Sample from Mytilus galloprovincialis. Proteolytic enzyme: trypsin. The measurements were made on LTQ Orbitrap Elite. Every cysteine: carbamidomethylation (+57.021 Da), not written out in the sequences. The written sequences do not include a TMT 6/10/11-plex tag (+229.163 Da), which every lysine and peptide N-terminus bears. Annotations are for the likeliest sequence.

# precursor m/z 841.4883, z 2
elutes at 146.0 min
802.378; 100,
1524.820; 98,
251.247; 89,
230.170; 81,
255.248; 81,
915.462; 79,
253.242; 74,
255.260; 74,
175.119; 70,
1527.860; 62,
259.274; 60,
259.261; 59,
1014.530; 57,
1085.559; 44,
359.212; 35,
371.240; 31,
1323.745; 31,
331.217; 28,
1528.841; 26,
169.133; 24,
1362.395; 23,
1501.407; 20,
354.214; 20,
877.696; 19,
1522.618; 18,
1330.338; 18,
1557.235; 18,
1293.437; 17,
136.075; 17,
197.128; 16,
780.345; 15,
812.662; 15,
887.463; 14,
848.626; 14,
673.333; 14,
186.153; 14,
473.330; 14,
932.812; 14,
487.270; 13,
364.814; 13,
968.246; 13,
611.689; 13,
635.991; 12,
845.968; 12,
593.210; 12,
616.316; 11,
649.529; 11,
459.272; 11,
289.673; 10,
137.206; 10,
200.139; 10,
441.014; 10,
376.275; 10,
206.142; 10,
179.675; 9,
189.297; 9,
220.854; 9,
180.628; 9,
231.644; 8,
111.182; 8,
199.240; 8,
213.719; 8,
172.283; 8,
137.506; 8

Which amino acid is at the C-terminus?
R = arginine.

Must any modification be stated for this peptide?
No reportable modification.

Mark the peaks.
175.119 [y1], 230.170 [intact tag], 331.217 [a1], 354.214 [y3-NH3], 359.212 [b1], 371.240 [y3], 459.272 [a2], 487.270 [b2], 616.316 [b3], 673.333 [b4], 802.378 [b5], 887.463 [a6], 915.462 [b6], 1014.530 [b7], 1085.559 [b8]

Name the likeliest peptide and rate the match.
{"EQEGELVALIPVR": "99%"}

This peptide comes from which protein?
Transmembrane protein 106B (MGAL_10B051853, A0A8B6CCV5), residues 54 to 66.

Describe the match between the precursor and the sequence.
That is an error of +0.4 ppm, since the calculated m/z is 841.4879.

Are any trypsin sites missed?
No, none.

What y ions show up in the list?
y1 and y3.